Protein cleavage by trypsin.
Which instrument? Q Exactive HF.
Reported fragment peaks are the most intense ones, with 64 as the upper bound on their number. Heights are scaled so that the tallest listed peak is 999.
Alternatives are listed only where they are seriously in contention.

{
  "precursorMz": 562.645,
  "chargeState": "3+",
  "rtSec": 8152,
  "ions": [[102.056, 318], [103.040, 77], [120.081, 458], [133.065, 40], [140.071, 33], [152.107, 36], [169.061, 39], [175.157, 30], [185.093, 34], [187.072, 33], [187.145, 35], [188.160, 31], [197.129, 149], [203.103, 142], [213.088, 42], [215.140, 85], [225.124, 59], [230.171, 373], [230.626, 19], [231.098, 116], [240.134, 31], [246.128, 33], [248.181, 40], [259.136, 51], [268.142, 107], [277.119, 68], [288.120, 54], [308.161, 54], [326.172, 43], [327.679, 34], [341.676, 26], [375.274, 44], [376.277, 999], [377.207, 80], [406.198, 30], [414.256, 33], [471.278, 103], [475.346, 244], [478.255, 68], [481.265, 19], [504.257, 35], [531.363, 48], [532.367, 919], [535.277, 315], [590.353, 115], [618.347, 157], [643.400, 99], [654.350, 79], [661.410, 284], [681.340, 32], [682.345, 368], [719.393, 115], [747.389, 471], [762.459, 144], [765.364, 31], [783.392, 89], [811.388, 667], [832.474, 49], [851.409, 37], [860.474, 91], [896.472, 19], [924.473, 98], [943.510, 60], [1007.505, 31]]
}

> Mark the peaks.
376.277: y1
532.367: y3
811.388: b5
747.389: b5-CH4SO
120.081: immonium F
230.171: whole tag
682.345: b4
102.056: immonium E
535.277: b3
661.410: y4
475.346: y2
618.347: b4-CH4SO
197.129: internal LT-H2O
762.459: y5
203.103: internal TE-CO
231.098: internal TE
471.278: b3-CH4SO
643.400: y4-H2O
924.473: b6
860.474: b6-CH4SO
783.392: a5
215.140: internal LT
377.207: b1
654.350: a4
478.255: b2
277.119: internal FE
288.120: internal TEG
213.088: internal TE-H2O
169.061: internal EG-H2O
187.145: internal LT-CO
414.256: b2-CH4SO
187.072: internal EG
1007.505: b7-H2O
896.472: a6

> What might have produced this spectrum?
{"(+229.16)-M(+15.99)TGFELTEGVK(+229.16)": "very high, 99%"}

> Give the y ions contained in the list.
y1, y2, y3, y4 and y5.